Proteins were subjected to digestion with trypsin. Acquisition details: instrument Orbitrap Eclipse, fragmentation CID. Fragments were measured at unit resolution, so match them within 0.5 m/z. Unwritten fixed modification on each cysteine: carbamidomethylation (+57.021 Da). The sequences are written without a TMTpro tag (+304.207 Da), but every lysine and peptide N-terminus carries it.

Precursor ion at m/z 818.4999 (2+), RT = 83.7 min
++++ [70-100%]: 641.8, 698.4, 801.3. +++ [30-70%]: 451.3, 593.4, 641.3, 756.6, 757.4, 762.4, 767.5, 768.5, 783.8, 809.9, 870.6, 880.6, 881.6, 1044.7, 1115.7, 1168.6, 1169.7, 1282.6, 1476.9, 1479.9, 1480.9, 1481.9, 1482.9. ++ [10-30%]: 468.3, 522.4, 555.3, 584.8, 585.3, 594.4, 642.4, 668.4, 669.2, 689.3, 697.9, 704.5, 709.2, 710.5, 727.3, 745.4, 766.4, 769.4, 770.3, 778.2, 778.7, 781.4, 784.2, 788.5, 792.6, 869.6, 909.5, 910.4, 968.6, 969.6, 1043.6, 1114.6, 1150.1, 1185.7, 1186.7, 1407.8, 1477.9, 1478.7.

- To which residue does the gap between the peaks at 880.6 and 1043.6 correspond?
  gap=163.0; residue=tyrosine (Y); residue mass=163.1

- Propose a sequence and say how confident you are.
  YSLVIYAAK
Probability correct: 0.99

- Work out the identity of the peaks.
  451.3: y1+; 468.3: b1+; 522.4: y2+; 555.3: b2+; 584.8: y8++; 593.4: y3+; 594.4: y3+ 13C; 668.4: b3+; 756.6: y4+; 767.5: b4+; 869.6: y5+; 880.6: b5+; 968.6: y6+; 1043.6: b6+; 1114.6: b7+; 1168.6: y8+; 1185.7: b8+

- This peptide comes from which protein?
  DNA-directed RNA polymerase subunit omega (rpoZ, A0A291Q3J2), residues 27 to 35.